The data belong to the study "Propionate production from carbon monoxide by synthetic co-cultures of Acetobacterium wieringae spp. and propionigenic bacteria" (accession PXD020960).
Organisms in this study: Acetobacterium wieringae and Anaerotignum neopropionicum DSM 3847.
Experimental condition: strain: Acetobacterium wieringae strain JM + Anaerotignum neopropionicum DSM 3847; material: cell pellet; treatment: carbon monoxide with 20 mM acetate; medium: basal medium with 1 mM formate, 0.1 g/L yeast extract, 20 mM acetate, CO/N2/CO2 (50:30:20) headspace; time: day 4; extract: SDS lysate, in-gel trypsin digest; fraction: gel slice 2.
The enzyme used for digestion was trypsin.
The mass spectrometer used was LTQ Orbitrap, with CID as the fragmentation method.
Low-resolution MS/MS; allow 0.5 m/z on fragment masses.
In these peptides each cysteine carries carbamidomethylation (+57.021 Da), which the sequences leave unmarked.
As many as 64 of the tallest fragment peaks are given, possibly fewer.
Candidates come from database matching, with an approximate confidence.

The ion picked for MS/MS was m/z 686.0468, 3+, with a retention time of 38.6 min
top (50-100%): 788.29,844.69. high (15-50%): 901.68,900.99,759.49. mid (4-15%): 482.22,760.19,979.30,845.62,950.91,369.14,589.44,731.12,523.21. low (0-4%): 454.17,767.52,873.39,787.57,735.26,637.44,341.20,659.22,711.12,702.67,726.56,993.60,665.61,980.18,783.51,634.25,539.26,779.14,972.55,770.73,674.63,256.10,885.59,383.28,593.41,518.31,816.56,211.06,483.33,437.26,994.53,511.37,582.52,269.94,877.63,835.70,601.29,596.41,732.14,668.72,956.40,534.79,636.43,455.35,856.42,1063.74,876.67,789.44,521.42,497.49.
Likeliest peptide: VGVIIGGGSGHEPLFLGYVGK
Posterior probability: 0.99
Monoisotopic mass: 2055.1153 Da | Precursor error: +1.6 ppm | Matched intensity: 64% | Bond coverage: 8 of 20 | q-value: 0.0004 | Precursor neutral mass: 2055.119 Da | Order taken from the database: V1-V3, G8-E12, P13-L14, F15-L16, G17-K21
Fragment matches: 523.21: y5, 783.51: y7, 993.60: y9, 731.12: y14^2, 759.49: y15^2, 788.29: y16^2, 844.69: y17^2, 900.99: y18^2, 256.10: b3, 369.14: b4, 482.22: b5, 539.26: b6, 637.44: b14^2, 767.52: b16^2, 341.20: a4, 483.33: b5 isotope, 994.53: y9 isotope